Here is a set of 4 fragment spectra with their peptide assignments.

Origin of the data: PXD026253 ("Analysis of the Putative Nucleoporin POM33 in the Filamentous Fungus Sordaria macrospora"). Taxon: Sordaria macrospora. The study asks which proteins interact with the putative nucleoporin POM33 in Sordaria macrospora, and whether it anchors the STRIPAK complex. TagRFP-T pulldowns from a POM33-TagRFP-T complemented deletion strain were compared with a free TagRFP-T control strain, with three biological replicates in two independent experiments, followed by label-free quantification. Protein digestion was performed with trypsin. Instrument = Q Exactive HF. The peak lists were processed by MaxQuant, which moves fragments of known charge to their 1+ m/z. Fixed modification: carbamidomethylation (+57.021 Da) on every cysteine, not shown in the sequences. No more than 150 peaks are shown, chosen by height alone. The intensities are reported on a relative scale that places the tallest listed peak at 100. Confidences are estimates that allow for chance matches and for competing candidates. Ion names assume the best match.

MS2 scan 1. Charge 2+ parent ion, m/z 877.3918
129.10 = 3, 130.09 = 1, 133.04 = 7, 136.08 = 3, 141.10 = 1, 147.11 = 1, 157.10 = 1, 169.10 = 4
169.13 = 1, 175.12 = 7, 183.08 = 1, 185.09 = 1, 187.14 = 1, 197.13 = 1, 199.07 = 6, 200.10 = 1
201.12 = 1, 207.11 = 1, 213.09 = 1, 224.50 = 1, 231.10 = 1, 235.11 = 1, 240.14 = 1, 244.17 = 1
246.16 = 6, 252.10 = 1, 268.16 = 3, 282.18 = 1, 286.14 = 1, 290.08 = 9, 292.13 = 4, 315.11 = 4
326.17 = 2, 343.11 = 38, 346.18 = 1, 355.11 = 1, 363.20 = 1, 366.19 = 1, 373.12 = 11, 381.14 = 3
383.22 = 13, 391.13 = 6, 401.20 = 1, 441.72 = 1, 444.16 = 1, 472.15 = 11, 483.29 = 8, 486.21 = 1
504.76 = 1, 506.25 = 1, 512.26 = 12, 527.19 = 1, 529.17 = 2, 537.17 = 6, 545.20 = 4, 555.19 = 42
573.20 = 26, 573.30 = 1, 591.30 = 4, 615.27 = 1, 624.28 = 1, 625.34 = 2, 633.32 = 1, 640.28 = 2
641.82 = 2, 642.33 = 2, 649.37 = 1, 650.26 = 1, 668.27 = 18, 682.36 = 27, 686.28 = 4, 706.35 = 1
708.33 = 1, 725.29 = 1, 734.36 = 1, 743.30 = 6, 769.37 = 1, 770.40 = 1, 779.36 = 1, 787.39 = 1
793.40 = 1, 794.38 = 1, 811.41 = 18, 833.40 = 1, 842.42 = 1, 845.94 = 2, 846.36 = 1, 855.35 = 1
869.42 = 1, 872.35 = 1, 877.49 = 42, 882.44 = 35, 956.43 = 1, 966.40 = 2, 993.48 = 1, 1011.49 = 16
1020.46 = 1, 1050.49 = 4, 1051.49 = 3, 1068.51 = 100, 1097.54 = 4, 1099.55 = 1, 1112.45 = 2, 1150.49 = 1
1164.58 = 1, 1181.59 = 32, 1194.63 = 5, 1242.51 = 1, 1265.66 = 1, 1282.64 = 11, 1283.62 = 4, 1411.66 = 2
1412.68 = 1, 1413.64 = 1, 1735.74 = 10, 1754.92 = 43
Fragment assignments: 133.04 immonium C(cam) | 175.12 y1+ | 183.08 b2+ | 213.09 int ET-H2O | 231.10 int ET | 246.16 y2+ | 290.08 int CE | 315.11 a3+ | 343.11 b3+ | 366.19 y3-NH3+ | 373.12 int CET-H2O | 383.22 y3+ | 391.13 int CET | 401.20 int ETLG | 441.72 y8++ | 444.16 a4+ | 472.15 b4+ | 506.25 y9++ | 512.26 y4+ | 545.20 a5+ | 555.19 b5-H2O+ | 573.20 b5+ | 591.30 y11++ | 633.32 y12-NH3++ | 641.82 y12++ | 668.27 b6-H2O+ | 682.36 y6+ | 686.28 b6+ | 725.29 b7-H2O+ | 743.30 b7+ | 793.40 y7-H2O+ | 794.38 y7-NH3+ | 811.41 y7+ | 872.35 b8+ | 882.44 y8+ | 993.48 y9-H2O+ | 1011.49 y9+ | 1050.49 y10-H2O+ | 1051.49 y10-NH3+ | 1068.51 y10+ | 1181.59 y11+ | 1282.64 y12+
Possible identities:
* [Gln->pyro-Glu]-QACETLGEAEGLEHAR	secure

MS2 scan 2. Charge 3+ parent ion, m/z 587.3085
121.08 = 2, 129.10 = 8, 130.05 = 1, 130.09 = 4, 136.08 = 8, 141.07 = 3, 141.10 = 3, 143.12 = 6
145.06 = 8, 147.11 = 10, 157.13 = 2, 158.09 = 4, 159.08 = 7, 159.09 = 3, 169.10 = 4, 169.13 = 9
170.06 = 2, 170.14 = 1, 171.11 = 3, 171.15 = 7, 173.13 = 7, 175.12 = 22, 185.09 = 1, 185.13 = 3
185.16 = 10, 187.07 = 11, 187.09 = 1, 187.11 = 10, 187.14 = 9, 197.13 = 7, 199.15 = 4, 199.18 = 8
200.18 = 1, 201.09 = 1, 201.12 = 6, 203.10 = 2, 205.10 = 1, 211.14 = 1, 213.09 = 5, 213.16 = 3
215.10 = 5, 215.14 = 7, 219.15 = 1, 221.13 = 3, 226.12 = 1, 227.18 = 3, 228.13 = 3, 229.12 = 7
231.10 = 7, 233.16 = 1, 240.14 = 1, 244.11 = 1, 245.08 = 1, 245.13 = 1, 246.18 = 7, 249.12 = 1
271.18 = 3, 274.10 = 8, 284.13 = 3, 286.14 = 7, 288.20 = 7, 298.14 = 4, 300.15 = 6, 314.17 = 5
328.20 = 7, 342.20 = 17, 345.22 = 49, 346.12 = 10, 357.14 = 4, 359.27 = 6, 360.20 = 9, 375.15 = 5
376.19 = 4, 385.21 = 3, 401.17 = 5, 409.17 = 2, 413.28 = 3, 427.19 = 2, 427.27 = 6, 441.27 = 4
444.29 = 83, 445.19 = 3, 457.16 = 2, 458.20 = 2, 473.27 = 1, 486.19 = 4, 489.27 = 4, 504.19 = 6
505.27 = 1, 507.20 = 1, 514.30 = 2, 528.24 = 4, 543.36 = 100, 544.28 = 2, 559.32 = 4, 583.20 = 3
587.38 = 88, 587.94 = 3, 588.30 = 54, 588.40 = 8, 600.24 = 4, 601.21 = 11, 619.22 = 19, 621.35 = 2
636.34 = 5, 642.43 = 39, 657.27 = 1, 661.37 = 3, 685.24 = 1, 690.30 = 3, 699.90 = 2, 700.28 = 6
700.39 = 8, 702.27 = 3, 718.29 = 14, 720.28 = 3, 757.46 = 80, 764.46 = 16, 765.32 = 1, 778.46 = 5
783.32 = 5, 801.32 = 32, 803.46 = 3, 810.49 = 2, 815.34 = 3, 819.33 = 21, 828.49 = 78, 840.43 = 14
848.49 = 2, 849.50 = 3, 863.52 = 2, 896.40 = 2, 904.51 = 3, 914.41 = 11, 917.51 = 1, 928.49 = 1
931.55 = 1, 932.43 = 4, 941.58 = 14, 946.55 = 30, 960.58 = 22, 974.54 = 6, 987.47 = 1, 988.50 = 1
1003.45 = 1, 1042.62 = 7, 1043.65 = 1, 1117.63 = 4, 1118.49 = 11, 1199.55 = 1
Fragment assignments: 143.12 int GI-CO | 145.06 b2+ | 157.13 int IA-CO | 158.09 y1-NH3+ | 159.08 int GE-CO | 171.11 int GI | 171.15 int VV-CO | 173.13 int VT-CO | 175.12 y1+ | 185.13 int IA | 187.07 int GE | 187.11 int DV-CO | 187.14 int TI-CO | 197.13 int TI-H2O | 199.15 int VV | 201.12 int VT | 203.10 int ET-CO | 213.09 int ET-H2O | 215.10 int DV | 215.14 int TI | 231.10 int ET | 245.08 int ED | 271.18 y2-NH3+ | 274.10 b3+ | 286.14 int ADV | 288.20 y2+ | 300.15 int IAD | 314.17 int DVV | 328.20 y3-NH3+ | 345.22 y3+ | 346.12 int TED | 357.14 b4-H2O+ | 375.15 b4+ | 385.21 int ADVV | 427.27 y4-NH3+ | 444.29 y4+ | 445.19 int TEDV | 486.19 b5-H2O+ | 504.19 b5+ | 543.36 y5+ | 601.21 b6-H2O+ | 619.22 b6+ | 642.43 y6+ | 690.30 a7+ | 700.28 b7-H2O+ | 718.29 b7+ | 757.46 y7+ | 801.32 b8-H2O+ | 810.49 y8-H2O+ | 819.33 b8+ | 828.49 y8+ | 914.41 b9-H2O+ | 932.43 b9+ | 941.58 y9+ | 1003.45 b10+ | 1042.62 y10+ | 1118.49 b11+ | 1199.55 b12-H2O+
Possible identities:
* SGETEDVTIADVVVGIR	secure

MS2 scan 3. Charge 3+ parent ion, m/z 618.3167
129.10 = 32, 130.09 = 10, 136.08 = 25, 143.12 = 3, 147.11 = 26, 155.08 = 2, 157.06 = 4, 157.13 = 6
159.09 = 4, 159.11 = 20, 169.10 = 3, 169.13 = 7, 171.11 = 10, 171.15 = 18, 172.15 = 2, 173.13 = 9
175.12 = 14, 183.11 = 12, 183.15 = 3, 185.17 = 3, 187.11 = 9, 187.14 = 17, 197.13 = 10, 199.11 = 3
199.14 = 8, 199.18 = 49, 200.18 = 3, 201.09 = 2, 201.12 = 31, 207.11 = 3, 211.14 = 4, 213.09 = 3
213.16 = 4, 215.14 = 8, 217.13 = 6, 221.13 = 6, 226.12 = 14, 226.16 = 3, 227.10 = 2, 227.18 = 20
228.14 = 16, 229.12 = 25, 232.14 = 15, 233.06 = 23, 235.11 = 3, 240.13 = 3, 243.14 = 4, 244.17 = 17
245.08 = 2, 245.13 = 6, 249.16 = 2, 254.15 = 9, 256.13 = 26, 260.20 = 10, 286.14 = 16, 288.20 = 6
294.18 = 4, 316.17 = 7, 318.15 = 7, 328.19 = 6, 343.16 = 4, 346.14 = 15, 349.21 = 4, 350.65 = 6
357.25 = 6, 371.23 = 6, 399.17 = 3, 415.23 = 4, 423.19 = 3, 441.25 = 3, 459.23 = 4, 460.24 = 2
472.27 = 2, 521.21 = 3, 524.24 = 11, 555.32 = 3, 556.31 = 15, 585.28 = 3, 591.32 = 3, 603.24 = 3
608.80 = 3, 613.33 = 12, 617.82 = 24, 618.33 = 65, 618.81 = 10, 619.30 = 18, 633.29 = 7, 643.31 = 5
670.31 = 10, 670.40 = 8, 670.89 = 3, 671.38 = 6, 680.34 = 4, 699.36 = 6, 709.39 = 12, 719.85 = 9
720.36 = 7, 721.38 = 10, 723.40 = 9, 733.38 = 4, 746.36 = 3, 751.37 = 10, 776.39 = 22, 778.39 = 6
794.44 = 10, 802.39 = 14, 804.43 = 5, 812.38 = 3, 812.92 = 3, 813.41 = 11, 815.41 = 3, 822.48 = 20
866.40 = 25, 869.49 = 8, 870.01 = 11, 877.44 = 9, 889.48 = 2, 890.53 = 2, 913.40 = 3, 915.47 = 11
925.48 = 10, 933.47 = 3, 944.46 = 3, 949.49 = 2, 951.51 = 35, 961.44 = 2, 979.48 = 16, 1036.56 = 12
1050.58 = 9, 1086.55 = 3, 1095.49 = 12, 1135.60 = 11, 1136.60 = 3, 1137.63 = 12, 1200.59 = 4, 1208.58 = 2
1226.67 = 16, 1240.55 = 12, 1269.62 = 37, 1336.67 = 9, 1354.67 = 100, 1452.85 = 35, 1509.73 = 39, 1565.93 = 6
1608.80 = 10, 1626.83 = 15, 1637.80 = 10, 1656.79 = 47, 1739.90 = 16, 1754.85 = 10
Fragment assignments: 129.10 y1-H2O+ | 130.09 y1-NH3+ | 147.11 y1+ | 201.12 a2+ | 226.16 y2-H2O+ | 229.12 b2+ | 244.17 y2+ | 357.25 y3+ | 472.27 y4+ | 699.36 y12++ | 804.43 y14-NH3++ | 812.92 y14++ | 815.41 y7+ | 925.48 b8+ | 1269.62 y11+ | 1739.90 y15+
Possible identities:
* IDLNKPEDIDDIDLPK	probable

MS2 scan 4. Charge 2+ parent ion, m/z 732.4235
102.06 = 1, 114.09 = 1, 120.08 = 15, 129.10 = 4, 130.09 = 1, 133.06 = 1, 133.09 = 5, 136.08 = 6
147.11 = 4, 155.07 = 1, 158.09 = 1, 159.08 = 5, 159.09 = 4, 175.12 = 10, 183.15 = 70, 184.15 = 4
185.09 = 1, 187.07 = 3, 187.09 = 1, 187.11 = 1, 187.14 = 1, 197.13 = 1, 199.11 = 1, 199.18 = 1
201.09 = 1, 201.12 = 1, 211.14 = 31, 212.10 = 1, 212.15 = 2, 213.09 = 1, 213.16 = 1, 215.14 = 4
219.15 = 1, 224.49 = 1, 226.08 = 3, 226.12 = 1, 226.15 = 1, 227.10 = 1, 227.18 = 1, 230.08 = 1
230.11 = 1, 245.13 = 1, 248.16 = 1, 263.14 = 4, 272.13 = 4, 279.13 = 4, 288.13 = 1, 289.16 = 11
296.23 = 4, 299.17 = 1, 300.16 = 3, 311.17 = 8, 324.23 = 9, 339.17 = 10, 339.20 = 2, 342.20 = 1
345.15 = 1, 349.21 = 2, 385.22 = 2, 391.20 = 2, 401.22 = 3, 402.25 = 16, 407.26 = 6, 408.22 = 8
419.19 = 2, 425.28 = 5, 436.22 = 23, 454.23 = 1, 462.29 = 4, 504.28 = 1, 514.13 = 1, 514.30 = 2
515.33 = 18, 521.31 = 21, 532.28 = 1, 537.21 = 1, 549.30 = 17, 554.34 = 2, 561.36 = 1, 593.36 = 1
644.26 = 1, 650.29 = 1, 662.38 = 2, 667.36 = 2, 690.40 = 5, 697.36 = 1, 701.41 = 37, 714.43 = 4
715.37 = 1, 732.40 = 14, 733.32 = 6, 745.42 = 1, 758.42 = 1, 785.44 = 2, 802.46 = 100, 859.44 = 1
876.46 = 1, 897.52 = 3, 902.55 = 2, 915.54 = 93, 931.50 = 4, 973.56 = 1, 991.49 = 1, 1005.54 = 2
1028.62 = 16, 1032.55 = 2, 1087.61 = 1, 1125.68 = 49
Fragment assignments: 158.09 y1-NH3+ | 159.09 immonium W | 175.12 y1+ | 183.15 int LP-CO | 184.15 int LP-CO iso1 | 187.14 int IT-CO | 197.13 int IT-H2O | 199.18 int II-CO | 211.14 int LP | 212.15 int LP iso1 | 215.14 int IT | 226.08 b2+ | 227.18 int II | 272.13 y2-NH3+ | 288.13 int TW | 289.16 y2+ | 311.17 a3+ | 324.23 int LPI | 339.17 b3+ | 385.22 y3-NH3+ | 401.22 int ITW | 402.25 y3+ | 408.22 a4+ | 419.19 b4-NH3+ | 425.28 int PIIT | 436.22 b4+ | 515.33 y4+ | 521.31 a5+ | 532.28 b5-NH3+ | 549.30 b5+ | 554.34 y9-H2O++ | 662.38 b6+ | 701.41 y5+ | 745.42 b7-H2O+ | 785.44 y6-NH3+ | 802.46 y6+ | 915.54 y7+ | 931.50 b8-H2O+ | 1028.62 y8+ | 1125.68 y9+
Possible identities:
* [Gln->pyro-Glu]-QNLPIITWLLNR	secure